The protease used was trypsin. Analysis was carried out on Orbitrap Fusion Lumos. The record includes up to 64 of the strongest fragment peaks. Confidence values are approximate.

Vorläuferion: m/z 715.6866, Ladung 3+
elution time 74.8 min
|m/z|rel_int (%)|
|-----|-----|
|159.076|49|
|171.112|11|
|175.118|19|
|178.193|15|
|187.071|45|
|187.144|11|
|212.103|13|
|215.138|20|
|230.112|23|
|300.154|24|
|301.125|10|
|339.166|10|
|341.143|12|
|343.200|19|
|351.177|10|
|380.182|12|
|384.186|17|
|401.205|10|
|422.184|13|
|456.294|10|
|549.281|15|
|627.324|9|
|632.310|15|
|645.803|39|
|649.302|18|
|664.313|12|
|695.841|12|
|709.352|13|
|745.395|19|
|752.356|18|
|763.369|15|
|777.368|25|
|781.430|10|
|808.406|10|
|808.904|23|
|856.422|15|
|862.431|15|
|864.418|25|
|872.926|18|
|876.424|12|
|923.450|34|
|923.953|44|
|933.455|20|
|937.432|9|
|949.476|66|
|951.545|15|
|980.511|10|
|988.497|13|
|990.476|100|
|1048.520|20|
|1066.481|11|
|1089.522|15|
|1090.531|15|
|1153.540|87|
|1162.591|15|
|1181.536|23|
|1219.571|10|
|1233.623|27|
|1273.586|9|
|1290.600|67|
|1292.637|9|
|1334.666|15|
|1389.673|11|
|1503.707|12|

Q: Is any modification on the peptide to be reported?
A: Yes. On the peptide: carbamidomethylation on C17.

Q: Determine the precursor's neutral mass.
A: Computed: 2144.038 Da. Method: (m/z − 1.00728) × 3.

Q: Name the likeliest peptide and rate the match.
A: DALTQINVHYGGVQNLC[Carbamidomethyl]SR [secure, 99%]

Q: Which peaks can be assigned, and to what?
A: 159.076 is a2, 175.118 is y1, 187.071 is b2, 187.144 is int LT-CO, 212.103 is int TQ-H2O, 215.138 is int LT, 230.112 is int TQ, 300.154 is b3, 351.177 is int NVH, 380.182 is y6-H2O^2, 401.205 is b4, 422.184 is y3, 645.803 is y11^2, 649.302 is y5, 752.356 is y13^2, 777.368 is y6, 808.904 is y14^2, 862.431 is b16^2, 864.418 is y15-NH3^2, 872.926 is y15^2, 876.424 is y7, 923.450 is y16^2, 923.953 is y16^2 iso1, 933.455 is y8, 990.476 is y9, 1153.540 is y10, 1273.586 is y11-NH3, 1290.600 is y11, 1389.673 is y12, 1503.707 is y13

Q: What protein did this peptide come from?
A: Plasma membrane calcium-transporting ATPase 4 (ATP2B4, P23634), residues 39 to 57.